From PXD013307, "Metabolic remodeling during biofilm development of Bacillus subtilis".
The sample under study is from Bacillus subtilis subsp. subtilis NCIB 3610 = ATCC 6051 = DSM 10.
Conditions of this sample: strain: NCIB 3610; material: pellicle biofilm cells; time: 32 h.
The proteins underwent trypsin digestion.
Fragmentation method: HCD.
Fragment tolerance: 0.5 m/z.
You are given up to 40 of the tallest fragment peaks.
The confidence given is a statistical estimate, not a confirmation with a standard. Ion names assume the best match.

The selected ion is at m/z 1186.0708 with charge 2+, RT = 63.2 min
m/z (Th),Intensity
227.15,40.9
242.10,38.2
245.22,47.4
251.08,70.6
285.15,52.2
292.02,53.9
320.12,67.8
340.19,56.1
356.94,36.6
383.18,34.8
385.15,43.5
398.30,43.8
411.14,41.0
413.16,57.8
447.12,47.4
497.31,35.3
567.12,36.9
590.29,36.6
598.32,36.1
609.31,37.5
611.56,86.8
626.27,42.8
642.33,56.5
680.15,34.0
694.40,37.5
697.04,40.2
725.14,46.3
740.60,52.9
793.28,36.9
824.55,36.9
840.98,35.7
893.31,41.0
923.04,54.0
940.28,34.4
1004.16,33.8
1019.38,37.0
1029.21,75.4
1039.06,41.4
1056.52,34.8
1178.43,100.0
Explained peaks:
y5 694.40
b4 413.16
First choice: ADEPALTNEIHELMLFHIYD (tentative)
Measured neutral mass: 2370.127 Da